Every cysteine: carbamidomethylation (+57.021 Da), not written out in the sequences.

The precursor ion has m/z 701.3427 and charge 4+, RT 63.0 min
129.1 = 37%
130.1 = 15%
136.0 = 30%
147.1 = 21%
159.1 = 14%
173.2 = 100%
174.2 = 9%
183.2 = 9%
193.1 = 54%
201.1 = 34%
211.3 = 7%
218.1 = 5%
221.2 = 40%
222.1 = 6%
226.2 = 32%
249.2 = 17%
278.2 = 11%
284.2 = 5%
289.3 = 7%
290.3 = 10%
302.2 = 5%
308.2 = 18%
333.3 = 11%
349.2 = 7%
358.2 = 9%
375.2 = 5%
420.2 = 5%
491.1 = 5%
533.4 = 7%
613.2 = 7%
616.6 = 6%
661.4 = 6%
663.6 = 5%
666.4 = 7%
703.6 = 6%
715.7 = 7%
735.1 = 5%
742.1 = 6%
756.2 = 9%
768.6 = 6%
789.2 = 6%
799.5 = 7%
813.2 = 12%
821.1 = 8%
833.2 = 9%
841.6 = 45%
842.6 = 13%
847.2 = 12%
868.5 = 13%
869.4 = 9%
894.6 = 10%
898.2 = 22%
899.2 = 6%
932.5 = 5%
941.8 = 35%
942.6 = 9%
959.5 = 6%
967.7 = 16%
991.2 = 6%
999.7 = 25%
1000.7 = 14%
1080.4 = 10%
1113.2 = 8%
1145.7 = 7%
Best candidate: TVTFMPKPLFGDNGSGM(ox)HAHQSLWK
Probability correct: 90%
Close rivals: TVTFM(ox)PKPLFGDNGSGMHAHQSLWK - 10%
Mods: oxidation on M17
Elemental formula: C126H188N34O35S2
Monoisotopic mass: 2801.3418 Da
Share of listed intensity explained: 36%
Backbone bonds with an ion: 11 of 24
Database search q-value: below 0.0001
Species: Mycolicibacterium smegmatis
Residues whose order the peaks leave open: T1-V2, F4-K7, P8-L9, G11-D12, N13-H18, A19-H20, S22-L23
Peak annotations, taking the likeliest candidate: {"173.2": "a2", "129.1": "y1-H2O", "201.1": "b2", "999.7": "y18^2+", "147.1": "y1", "967.7": "b18^2+", "159.1": "imm W", "868.5": "y23^3+", "333.3": "y2", "894.6": "y16^2+", "183.2": "b2-H2O", "821.1": "y15^2+", "1145.7": "b10-NH3", "533.4": "y4", "661.4": "y5", "284.2": "b3-H2O", "735.1": "y13^2+", "302.2": "b3"}

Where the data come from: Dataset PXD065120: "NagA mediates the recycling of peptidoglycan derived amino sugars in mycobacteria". The sample was prepared from Mycolicibacterium smegmatis. Recorded for this sample: material: whole cells; medium: Middlebrook 7H9; time: mid-exponential phase (OD600 0.8); genotype: wild type. Enzyme used for proteolysis: trypsin. The mass spectrometer used for acquisition was Orbitrap Fusion. Fragment tolerance: 0.5 m/z.